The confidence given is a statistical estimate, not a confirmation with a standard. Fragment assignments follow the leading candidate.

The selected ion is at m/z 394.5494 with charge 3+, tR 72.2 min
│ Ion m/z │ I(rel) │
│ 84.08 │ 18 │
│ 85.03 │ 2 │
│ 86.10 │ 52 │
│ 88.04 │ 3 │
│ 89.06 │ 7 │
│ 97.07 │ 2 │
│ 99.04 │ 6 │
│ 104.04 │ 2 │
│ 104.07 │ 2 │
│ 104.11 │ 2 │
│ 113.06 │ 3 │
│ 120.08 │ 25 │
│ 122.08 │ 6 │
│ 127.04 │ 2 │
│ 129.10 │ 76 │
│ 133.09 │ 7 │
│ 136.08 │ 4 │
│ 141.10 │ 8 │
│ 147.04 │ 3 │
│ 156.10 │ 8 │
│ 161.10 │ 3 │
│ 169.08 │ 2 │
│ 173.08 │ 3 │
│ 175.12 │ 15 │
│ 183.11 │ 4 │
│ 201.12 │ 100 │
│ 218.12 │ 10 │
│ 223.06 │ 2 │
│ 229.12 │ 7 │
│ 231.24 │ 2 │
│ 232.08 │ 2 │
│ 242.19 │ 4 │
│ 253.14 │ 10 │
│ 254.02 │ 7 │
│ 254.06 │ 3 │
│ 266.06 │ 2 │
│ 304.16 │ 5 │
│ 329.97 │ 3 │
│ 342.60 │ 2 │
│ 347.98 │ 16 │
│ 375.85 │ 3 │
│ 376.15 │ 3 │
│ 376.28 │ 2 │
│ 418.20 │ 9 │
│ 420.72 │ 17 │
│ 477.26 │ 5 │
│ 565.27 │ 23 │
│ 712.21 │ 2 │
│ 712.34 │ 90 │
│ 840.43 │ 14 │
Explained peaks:
  201.12 a2
  712.34 y5
  86.10 imm. L/I
  120.08 imm. F
  565.27 y4
  84.08 imm. K-NH3
  420.72 y6²⁺
  175.12 y1
  840.43 y6
  418.20 y3
  229.12 b2
  477.26 y7²⁺
  304.16 y2
  242.19 int IK
  88.04 a1
Best match: DIIKFFNER (almost certain)
Modified residues: none
Formula: C55H84N14O15
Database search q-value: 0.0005
Source protein: Small G protein signaling modulator 2 (SGSM2, O43147)
Taxon: Homo sapiens
Precursor neutral mass: 1180.626 Da
Order taken from the database: D1-I2

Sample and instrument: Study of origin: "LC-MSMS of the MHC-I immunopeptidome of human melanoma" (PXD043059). Organism: Homo sapiens. Recorded for this sample: extract: MHC class I immunoprecipitated peptides. Protease treatment was omitted before the peptides were measured. Instrument: orbitrap.